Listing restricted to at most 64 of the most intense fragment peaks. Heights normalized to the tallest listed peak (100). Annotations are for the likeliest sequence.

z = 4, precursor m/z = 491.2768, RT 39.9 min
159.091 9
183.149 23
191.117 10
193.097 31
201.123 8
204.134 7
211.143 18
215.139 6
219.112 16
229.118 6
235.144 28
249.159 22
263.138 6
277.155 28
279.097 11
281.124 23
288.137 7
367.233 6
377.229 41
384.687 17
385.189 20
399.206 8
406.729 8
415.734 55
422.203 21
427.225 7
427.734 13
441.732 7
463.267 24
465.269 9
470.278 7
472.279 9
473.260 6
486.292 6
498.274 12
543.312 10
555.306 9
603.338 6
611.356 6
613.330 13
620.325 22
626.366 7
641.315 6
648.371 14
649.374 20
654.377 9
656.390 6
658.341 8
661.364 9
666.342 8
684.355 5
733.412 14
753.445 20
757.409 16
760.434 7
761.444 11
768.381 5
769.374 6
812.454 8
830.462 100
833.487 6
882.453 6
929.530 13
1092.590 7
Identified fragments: 620.33: y(5) | 733.41: y(6) | 830.46: y(7) | 415.73: y(7)++ | 929.53: y(8) | 465.27: y(8)++ | 1092.59: y(9) | 603.34: y(10)++ | 498.27: y(13)+++ | 470.28: b(4) | 658.34: b(6) | 757.41: b(7) | 812.45: y(7)-H2O | 406.73: y(7)-H2O++ | 641.32: b(6)-NH3 | 288.14: int MGV | 399.21: int PLMG | 611.36: int PLMGVI | 684.36: int PLTDKE
Best match: MKPLMGVIYVPLTDKEK (0.99)
Modified residues: none
Chemical formula: C90H152N20O24S2
Monoisotopic mass: 1961.0730 Da
Precursor mass error: +2.6 ppm
Intensity explained: 35%
Cleavages seen: 8 of 16
Species: Homo sapiens
Measured neutral mass: 1961.078 Da
Order not fixed by the main ion series: M1-L4, M5-G6, T13-K17

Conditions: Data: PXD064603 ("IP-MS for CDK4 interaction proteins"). Sample: Homo sapiens. Sample details: strain: HEK-293T; material: cells; genotype: Flag-CDK4 overexpression; treatment: anti-Flag immunoprecipitation; time: 48 h after transfection; extract: Flag M2-agarose pull-down, SDS-PAGE. Enzyme: trypsin. Instrument: Orbitrap Fusion Lumos; fragmentation: HCD.